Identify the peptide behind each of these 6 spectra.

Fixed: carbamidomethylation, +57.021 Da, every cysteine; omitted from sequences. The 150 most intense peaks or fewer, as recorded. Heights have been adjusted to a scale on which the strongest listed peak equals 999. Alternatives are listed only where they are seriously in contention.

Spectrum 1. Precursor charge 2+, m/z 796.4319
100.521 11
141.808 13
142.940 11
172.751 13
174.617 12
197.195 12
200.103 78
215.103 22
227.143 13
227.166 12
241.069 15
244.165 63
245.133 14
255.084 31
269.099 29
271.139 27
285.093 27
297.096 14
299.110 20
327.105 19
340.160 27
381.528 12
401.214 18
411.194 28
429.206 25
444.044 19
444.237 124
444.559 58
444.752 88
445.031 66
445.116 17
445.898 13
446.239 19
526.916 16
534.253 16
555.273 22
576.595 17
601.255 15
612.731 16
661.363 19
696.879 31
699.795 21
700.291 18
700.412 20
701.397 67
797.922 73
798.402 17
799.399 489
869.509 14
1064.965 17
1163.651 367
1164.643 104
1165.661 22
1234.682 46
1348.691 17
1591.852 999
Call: AQASAPAQAPKGAQAPK (90%)
Backbone bonds with an ion: 5 of 16
Residues whose order the peaks leave open: A1-Q2, P6-A15, P16-K17
Explained peaks: 1591.852 -> precursor; 1163.651 -> y12; 200.103 -> b2; 244.165 -> y2; 1234.682 -> y13; 696.879 -> y15^2; 411.194 -> b5-H2O; 271.139 -> b3; 340.160 -> b4-H2O; 429.206 -> b5; 661.363 -> y14^2; 401.214 -> a5; 1348.691 -> b15

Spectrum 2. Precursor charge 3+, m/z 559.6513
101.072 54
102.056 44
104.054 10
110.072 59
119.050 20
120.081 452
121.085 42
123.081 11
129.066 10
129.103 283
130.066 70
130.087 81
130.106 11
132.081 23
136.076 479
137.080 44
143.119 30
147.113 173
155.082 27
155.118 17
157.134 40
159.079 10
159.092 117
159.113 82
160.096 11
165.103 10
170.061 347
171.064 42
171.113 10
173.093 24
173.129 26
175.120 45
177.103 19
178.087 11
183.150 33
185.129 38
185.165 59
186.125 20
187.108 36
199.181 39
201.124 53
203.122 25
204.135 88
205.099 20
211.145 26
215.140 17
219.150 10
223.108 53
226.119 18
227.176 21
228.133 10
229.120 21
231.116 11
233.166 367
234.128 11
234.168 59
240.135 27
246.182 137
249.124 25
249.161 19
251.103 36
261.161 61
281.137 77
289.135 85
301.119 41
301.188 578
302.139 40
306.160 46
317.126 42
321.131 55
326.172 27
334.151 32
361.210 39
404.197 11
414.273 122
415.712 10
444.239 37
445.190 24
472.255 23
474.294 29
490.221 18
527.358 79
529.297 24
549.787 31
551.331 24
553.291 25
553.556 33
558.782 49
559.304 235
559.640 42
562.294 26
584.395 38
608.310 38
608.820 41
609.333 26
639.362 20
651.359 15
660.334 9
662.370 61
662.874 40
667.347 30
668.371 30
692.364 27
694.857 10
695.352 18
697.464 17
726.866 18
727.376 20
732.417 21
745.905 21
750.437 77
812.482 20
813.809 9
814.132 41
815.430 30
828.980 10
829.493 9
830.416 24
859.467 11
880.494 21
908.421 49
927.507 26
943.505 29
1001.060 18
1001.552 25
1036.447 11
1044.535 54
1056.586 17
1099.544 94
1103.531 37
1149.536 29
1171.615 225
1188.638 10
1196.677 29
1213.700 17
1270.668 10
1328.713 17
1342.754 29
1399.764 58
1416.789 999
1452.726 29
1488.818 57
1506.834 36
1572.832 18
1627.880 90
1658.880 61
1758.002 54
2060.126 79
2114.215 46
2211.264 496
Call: FIPRENGIYLIDVK (90%)
Backbone bonds with an ion: 6 of 13
Residues whose order the peaks leave open: F1-I2, P3-I8, Y9-L10
Explained peaks: 1416.789 -> y12; 136.076 -> imm. Y; 120.081 -> imm. F; 233.166 -> a2; 129.103 -> y1-H2O; 147.113 -> y1; 246.182 -> y2; 130.087 -> y1-NH3; 750.437 -> y6; 261.161 -> b2; 234.168 -> a2+i; 1399.764 -> y12-NH3; 137.080 -> imm. Y+i; 102.056 -> imm. E; 121.085 -> imm. F+i; 361.210 -> y3; 474.294 -> y4; 927.507 -> b8; 130.106 -> y1-H2O+i

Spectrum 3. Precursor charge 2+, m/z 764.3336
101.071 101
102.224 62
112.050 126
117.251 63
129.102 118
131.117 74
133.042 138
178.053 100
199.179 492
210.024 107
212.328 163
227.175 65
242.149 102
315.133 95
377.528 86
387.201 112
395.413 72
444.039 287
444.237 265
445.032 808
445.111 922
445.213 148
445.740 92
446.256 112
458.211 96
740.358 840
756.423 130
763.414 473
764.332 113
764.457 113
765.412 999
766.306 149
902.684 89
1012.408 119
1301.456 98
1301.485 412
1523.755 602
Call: ILCEQCM(ox)TSNQK (90%)
Backbone bonds with an ion: 3 of 11
Residues whose order the peaks leave open: Q5-K12
Explained peaks: 199.179 -> a2; 1301.485 -> y10; 133.042 -> imm. C(cam); 1012.408 -> y8; 129.102 -> y1-H2O; 764.332 -> precursor^2; 387.201 -> b3; 101.071 -> imm. Q; 227.175 -> b2

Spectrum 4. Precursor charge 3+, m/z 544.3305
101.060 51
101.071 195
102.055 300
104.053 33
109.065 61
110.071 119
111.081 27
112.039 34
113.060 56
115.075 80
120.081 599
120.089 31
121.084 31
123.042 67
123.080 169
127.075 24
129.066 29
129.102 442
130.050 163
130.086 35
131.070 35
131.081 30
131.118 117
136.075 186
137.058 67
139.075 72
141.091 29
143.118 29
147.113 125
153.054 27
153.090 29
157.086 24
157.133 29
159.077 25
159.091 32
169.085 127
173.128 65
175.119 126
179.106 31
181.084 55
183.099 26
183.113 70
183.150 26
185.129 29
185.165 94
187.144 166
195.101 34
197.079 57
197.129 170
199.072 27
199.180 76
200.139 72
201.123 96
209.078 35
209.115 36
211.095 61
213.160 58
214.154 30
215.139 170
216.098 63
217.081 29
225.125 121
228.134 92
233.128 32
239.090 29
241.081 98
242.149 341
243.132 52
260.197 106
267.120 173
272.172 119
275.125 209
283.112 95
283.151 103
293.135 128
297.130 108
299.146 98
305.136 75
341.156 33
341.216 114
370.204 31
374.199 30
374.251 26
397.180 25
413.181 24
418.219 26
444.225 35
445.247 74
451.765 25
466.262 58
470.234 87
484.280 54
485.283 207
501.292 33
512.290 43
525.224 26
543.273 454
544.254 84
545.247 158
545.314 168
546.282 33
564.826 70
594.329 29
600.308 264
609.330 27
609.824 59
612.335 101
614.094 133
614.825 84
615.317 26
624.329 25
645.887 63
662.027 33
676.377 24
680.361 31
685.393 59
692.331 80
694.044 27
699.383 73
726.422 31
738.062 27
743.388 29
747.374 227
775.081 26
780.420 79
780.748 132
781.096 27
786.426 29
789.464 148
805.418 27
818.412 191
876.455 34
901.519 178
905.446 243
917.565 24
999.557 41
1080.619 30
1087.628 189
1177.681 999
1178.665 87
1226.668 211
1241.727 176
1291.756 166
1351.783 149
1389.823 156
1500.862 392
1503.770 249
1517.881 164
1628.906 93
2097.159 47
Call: IQVLPYKSILSELK (99%)
Backbone bonds with an ion: 9 of 13
Residues whose order the peaks leave open: S8-E12
Explained peaks: 1177.681 -> y10; 129.102 -> y1-H2O; 1500.862 -> y13-NH3; 242.149 -> b2; 102.055 -> imm. E; 101.071 -> imm. Q; 136.075 -> imm. Y; 1517.881 -> y13; 1389.823 -> y12; 789.464 -> y7; 147.113 -> y1; 225.125 -> b2-NH3; 341.216 -> b3; 260.197 -> y2; 645.887 -> y11^2; 130.086 -> y1-NH3; 214.154 -> a2; 1080.619 -> y9; 917.565 -> y8

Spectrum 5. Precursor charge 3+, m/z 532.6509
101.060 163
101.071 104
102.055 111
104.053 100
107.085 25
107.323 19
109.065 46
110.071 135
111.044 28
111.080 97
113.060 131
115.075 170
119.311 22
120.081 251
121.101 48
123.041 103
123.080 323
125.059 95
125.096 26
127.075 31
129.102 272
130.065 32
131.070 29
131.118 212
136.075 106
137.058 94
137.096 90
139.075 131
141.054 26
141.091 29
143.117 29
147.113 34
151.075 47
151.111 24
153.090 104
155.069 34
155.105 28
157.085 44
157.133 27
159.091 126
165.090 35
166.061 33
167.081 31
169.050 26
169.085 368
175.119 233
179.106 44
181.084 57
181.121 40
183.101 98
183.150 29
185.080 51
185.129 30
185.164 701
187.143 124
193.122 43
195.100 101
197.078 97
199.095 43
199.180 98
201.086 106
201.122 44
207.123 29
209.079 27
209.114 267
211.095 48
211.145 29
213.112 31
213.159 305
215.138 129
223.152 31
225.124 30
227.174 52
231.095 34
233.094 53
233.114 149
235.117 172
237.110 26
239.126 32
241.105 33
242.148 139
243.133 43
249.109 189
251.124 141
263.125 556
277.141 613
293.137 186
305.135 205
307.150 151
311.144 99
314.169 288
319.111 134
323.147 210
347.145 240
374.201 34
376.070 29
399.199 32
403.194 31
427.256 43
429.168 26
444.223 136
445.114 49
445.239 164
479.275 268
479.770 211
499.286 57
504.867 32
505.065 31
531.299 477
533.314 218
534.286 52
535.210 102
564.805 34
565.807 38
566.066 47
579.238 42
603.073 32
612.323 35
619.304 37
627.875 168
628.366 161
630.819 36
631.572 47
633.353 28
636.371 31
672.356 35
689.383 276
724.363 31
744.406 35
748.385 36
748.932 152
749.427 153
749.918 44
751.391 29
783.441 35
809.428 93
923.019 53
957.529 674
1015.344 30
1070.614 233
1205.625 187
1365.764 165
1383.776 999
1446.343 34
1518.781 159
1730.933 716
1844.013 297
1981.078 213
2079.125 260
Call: VLEALLPLKSLEDR (99%)
Backbone bonds with an ion: 8 of 13
Residues whose order the peaks leave open: A4-L5, P7-L8, S10-D13
Explained peaks: 1383.776 -> y12; 185.164 -> a2; 957.529 -> y8; 213.159 -> b2; 314.169 -> internal LEA; 479.275 -> y8^2; 175.119 -> y1; 1070.614 -> y9; 627.875 -> y11^2; 1365.764 -> y12-H2O; 749.427 -> y13^2+i; 748.932 -> y13^2; 102.055 -> imm. E; 427.256 -> internal LEAL; 619.304 -> y5; 374.201 -> y6^2

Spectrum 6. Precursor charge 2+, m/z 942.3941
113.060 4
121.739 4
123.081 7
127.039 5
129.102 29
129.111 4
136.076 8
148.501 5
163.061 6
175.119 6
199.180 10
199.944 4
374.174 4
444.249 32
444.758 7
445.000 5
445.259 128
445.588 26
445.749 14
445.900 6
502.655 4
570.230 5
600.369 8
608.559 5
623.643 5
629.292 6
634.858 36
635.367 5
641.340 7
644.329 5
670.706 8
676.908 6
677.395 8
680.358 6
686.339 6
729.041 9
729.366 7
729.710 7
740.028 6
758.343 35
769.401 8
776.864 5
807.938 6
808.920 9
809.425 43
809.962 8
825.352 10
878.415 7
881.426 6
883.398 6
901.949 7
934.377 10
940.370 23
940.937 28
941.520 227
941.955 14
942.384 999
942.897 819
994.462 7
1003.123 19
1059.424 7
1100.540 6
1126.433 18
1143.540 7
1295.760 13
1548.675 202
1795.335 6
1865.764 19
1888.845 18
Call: YGDFRADDADEFGYSR (90%)
Backbone bonds with an ion: 6 of 15
Residues whose order the peaks leave open: Y1-D3, F4-D7, A9-D10, F12-S15
Explained peaks: 942.384 -> precursor^2; 1548.675 -> y13; 758.343 -> y6; 940.370 -> b8; 1126.433 -> b10; 825.352 -> b7; 136.076 -> imm. Y; 1059.424 -> y9; 175.119 -> y1; 629.292 -> y5; 129.111 -> imm. R

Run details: Species listed for the study: Homo sapiens and Mus musculus. Peptides were generated by digestion with trypsin. Multiply charged fragments may be listed at their singly charged m/z, since the data were charge-deconvoluted.